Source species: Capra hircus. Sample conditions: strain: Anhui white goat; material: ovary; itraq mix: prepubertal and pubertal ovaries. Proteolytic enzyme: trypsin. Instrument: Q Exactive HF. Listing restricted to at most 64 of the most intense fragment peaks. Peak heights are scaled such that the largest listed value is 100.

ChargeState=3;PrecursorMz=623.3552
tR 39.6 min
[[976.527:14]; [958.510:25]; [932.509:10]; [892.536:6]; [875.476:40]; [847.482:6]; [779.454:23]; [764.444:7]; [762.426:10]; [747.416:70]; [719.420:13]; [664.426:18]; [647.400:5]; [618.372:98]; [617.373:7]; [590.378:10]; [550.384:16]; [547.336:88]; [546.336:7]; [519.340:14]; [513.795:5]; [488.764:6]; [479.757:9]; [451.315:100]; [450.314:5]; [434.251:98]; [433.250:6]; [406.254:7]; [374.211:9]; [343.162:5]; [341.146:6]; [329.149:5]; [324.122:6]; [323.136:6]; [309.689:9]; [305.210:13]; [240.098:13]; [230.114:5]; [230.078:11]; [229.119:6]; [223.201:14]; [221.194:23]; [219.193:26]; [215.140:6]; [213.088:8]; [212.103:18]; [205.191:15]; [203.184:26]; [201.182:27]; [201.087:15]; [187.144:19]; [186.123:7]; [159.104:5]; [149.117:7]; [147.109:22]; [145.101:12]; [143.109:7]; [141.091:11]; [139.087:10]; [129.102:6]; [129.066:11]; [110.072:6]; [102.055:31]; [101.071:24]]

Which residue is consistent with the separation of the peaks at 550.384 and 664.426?
The spacing comes out at 114.042. That corresponds to asparagine (N), residue mass 114.043.

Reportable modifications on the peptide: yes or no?
Yes. Modification entry: an iTRAQ 8-plex tag on the N-terminus, deamidation on N8 and an iTRAQ 8-plex tag on K11.

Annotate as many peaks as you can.
451.315 y1
550.384 y2
664.426 y3
779.454 y4
892.536 y5
434.251 b1
547.336 b2
618.372 b3
747.416 b4
875.476 b5
976.527 b6
647.400 y3-NH3
762.426 y4-NH3
958.510 b6-H2O
406.254 a1
519.340 a2
590.378 a3
719.420 a4
847.482 a5
187.144 internal TL-CO
201.087 internal AE
212.103 internal QT-H2O
215.140 internal TL
229.119 internal LN[Deamidated]
230.078 internal N[Deamidated]N
230.114 internal QT
343.162 internal LN[Deamidated]N
101.071 immonium Q
102.055 immonium E
305.210 intact tag

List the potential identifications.
  [iTRAQ8plex]-ELAEQTLN[Deamidated]NVK[iTRAQ8plex] (0.98)

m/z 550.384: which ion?
m/z 550.384 is y2: the last 2 residues (VK), charge 1+.

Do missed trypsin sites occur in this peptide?
The peptide contains none.

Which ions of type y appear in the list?
y1, y2, y3, y4 and y5.